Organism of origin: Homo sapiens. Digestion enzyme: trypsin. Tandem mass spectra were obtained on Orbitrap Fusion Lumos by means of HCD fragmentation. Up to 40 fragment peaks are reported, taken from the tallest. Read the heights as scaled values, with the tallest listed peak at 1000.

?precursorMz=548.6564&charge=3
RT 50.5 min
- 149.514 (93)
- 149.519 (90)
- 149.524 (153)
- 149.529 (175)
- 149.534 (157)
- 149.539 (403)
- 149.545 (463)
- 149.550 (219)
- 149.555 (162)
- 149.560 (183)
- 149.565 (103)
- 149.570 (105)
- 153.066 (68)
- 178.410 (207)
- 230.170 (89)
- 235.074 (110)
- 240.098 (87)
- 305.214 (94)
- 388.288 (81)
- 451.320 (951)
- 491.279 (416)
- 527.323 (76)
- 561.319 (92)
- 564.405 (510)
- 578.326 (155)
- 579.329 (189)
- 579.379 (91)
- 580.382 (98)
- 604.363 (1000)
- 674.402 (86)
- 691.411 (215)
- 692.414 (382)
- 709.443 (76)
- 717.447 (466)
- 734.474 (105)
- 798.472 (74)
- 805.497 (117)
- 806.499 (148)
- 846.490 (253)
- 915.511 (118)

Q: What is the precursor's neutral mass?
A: 1642.947 Da, found by subtracting 1.00728 from the m/z and multiplying the difference by 3.

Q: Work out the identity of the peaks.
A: 305.21: cleaved tag; 451.32: y1; 491.28: b2; 527.32: parent-64^3; 604.36: b3; 717.45: b4; 734.47: y4-64; 798.47: y4; 846.49: b5

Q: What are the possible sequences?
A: (tmtpro)-ADILEM(ox)TVK(tmtpro) (0.95)

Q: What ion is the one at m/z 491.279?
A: That's b2 at m/z 491.279, in other words the first 2 residues (AD), charge 1+.

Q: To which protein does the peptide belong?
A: Transcription factor HES-1 (HES1, Q14469), residues 78 to 86.

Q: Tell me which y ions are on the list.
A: y1 and y4.

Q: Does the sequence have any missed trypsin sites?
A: No, none.